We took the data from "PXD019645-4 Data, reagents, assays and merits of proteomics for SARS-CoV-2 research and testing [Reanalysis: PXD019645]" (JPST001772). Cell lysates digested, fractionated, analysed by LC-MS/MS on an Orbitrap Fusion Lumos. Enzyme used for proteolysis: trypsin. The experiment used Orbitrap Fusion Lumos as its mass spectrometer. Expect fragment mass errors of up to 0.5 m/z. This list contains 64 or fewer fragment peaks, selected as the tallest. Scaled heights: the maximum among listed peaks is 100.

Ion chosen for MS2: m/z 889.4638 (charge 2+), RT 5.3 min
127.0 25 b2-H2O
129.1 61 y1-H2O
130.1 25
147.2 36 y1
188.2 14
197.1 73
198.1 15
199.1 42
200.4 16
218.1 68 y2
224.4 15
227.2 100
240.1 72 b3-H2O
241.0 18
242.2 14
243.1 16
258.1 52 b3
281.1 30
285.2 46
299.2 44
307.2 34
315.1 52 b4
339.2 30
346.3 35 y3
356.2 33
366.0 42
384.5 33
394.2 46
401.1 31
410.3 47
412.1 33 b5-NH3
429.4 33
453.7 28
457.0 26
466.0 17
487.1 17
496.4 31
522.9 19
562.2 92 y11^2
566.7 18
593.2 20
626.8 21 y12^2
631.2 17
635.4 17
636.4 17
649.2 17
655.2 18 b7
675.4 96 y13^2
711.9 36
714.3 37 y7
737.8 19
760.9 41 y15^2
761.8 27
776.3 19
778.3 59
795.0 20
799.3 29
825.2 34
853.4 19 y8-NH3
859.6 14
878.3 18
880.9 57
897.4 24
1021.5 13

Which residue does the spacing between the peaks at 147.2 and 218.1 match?
The gap amounts to 70.9; the matching residue is alanine (A) at residue mass 71.0.

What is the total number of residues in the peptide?
18 amino acid residues.

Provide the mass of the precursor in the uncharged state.
The neutral mass is 1776.913 Da, from (m/z − 1.00728) × 2.

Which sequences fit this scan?
GSLGNPEPVGRPAAEQAK
Confidence in the match: 99%

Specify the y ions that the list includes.
y1, y2, y3, y7, y11, y12, y13 and y15.

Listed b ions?
b3, b4 and b7.

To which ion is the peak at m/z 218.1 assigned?
The peak at m/z 218.1 is the ion y2, which here means the last 2 residues (AK), charge 1+.